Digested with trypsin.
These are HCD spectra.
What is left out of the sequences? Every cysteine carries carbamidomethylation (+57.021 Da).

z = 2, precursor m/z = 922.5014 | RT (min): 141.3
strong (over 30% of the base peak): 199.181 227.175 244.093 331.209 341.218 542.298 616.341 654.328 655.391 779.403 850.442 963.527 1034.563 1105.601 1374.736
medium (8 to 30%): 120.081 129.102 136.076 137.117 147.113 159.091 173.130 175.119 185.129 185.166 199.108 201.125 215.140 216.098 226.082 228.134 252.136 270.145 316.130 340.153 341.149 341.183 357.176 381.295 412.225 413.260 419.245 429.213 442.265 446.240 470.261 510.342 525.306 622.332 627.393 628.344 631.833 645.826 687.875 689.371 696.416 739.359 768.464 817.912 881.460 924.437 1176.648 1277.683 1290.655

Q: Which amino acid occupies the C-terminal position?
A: The residue is arginine (R).

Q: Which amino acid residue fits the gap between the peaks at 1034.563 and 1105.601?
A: A difference of 71.038 is observed; it matches alanine (A), residue mass 71.037.

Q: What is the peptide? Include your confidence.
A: IINEPTAAAIAYGLDRR [99%]

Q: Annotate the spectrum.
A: 136.076: immonium Y, 175.119: y(1), 199.181: a(2), 216.098: internal NE-CO, 226.082: internal NE-H2O, 227.175: b(2), 228.134: internal IN, 244.093: internal NE, 270.145: internal PTA, 341.218: b(3), 429.213: y(3)-NH3, 442.265: a(4), 446.240: y(3), 470.261: b(4), 542.298: y(4)-NH3, 616.341: y(5), 687.875: y(13)(2+), 779.403: y(6), 850.442: y(7), 881.460: b(9), 963.527: y(8), 1034.563: y(9), 1105.601: y(10), 1176.648: y(11), 1277.683: y(12), 1374.736: y(13)

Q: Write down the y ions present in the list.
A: y1, y3, y5, y6, y7, y8, y9, y10, y11, y12 and y13.

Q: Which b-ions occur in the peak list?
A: b2, b3, b4 and b9.

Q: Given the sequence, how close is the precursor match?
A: Calculation gives m/z 922.5049, hence an error of -3.8 ppm.